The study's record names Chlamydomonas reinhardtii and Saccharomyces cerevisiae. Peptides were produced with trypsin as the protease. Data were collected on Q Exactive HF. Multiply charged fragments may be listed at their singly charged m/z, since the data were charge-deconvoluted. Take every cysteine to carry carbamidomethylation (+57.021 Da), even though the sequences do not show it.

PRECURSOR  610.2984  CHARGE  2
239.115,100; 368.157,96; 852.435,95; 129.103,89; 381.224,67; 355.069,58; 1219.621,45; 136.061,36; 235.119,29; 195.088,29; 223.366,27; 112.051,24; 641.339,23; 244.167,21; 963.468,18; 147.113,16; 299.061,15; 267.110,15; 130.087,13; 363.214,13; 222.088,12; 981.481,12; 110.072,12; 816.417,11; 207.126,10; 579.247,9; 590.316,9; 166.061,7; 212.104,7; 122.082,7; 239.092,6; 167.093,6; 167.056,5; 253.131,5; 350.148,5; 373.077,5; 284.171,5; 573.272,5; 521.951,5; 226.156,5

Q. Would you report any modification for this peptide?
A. No, none to report.

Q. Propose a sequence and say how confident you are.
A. THEPNPYPHK
Confidence in the match: 99%
Also possible: none close

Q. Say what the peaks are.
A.
- b2, 239.115
- b3, 368.157
- y7, 852.435
- y1-H2O, 129.103
- y3, 381.224
- int. PH, 235.119
- y5, 641.339
- y8-H2O, 963.468
- y1, 147.113
- int. HE, 267.110
- y1-NH3, 130.087
- y3-H2O, 363.214
- y8, 981.481
- H immonium, 110.072
- int. PH-CO, 207.126
- b5, 579.247
- int. PN, 212.104
- b3-H2O, 350.148
- y2, 284.171

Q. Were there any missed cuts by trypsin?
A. None.